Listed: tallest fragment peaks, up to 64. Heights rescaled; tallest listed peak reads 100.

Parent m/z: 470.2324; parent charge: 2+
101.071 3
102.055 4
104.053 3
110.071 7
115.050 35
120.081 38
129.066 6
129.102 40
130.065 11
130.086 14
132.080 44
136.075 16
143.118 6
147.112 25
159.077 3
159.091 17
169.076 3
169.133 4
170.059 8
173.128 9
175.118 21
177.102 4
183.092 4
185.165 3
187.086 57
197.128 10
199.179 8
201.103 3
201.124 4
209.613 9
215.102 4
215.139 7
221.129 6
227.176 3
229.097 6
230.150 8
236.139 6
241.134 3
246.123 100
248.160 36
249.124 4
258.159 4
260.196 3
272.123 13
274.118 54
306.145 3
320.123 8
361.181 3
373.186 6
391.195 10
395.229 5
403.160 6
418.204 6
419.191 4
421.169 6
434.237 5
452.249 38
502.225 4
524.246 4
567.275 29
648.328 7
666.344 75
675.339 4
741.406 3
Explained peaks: 147.112: y1 +K, 248.160: y2 +T, 395.229: y3 +F, 452.249: y4 +G, 567.275: y5 +D, 666.344: y6 +V, 274.118: b2 +SW, 373.186: b3 +V, 129.102: y1-H2O, 130.086: y1-NH3, 230.150: y2-H2O, 434.237: y4-H2O, 648.328: y6-H2O, 418.204: y7-NH3^2, 246.123: a2, 215.102: internal VD, 221.129: internal FT-CO, 249.124: internal FT, 272.123: internal VDG, 306.145: internal GFT, 320.123: internal DGF, 419.191: internal VDGF, 421.169: internal DGFT, 120.081: imm. F, 159.091: imm. W
Possible identities:
1. SWVDGFTK 0.99
Mods: none
Chemical formula: C44H62N10O13
Monoisotopic mass: 938.4498 Da
Bond coverage: 6 of 7
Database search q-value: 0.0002
Precursor neutral mass: 938.450 Da
Order not shown by the fragments: S1-W2

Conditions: Digestion: trypsin. Instrument: Q Exactive HF.